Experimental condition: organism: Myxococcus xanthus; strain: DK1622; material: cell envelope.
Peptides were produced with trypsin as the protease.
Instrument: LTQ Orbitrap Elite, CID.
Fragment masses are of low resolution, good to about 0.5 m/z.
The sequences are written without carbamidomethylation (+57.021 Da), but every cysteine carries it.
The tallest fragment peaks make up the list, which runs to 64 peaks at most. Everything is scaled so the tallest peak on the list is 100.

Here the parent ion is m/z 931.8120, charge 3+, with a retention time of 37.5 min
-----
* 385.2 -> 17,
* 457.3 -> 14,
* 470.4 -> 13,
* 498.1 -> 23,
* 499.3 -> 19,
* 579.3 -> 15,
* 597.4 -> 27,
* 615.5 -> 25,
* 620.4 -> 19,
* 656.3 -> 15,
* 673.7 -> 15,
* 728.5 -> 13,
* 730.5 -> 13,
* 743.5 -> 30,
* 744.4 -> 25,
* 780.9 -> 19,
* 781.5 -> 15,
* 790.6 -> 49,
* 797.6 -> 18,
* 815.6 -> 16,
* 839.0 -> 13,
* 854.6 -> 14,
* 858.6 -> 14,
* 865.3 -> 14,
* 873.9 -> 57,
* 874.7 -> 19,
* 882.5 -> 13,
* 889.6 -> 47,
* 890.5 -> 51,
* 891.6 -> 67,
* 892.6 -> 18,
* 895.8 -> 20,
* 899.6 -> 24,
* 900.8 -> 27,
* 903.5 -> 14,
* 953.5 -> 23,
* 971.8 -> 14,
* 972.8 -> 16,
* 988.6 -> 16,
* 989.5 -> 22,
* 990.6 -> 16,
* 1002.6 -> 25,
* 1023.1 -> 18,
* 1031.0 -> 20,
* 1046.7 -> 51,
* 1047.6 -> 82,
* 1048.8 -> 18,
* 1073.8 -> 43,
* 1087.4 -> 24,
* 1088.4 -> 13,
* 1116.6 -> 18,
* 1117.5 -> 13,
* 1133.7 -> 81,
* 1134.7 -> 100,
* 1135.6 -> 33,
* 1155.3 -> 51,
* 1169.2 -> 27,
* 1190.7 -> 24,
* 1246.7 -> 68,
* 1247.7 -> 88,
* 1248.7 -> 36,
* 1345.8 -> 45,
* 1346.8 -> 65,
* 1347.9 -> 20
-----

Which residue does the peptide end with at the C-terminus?
That is lysine (K).

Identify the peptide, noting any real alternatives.
LDGQAYTTQDADRIEQVVGLYPNVK (prob. 0.99)

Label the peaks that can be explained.
y20^2+ 1155.3
y7 790.6
y8 889.6
y19^2+ 1073.8
b21^2+ 1169.2
b18^2+ 1002.6
b20^2+ 1087.4
y21^2+ 1190.7
b19^2+ 1031.0
y5 620.4
y10 1116.6
y18^2+ 1023.1
y17^2+ 972.8
y9 988.6
y14^2+ 815.6
y4 457.3
b16^2+ 903.5
y10 isotope 1117.5

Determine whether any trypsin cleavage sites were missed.
Cleavage was missed after R13, for a total of 1.

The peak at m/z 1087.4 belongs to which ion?
That peak, m/z 1087.4, is b20^2+: the first 20 residues (LDGQAYTTQDADRIEQVVGL), charge 2+.

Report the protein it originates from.
Protein transporter, outer bacterial membrane secretin (Secretin) family (MXAN_3106, Q1D7R4, Myxococcus xanthus), residues 128 to 152.